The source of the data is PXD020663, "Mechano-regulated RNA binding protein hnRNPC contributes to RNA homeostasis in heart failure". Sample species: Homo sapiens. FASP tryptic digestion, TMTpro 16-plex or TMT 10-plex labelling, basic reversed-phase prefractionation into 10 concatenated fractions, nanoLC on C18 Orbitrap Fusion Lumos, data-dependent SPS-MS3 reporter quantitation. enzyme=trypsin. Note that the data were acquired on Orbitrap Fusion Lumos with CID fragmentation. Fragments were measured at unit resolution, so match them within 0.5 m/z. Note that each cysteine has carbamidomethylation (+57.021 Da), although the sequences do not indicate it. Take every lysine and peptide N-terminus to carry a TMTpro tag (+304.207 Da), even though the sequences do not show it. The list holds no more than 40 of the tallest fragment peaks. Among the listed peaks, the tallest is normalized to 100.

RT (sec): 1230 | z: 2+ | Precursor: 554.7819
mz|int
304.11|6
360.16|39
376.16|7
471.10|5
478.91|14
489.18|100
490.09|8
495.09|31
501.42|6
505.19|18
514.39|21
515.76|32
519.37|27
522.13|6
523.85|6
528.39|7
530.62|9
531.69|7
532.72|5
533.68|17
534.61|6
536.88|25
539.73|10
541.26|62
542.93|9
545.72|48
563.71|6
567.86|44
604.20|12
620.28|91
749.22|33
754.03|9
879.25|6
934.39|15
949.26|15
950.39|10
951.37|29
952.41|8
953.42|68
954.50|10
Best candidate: AEDEGGAR
Assignment confidence: very strong
Could also be: -
Elemental formula: C38[13C]7H74N12[15N]2O18
Calculated monoisotopic mass: 1107.5481 Da
Matched intensity: 42%
Backbone bonds with an ion: 5 of 7
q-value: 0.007
Species: Homo sapiens
Observed mass: 1107.549 Da
Residues whose order the peaks leave open: G5-A7
Peaks accounted for: y4 360.16, b1 376.16, y5-H2O 471.10, y5 489.18, y5 M+1 490.09, b2 505.19, parent-H2O^2+ 545.72, y6 604.20, b3 620.28, b4 749.22, b7 934.39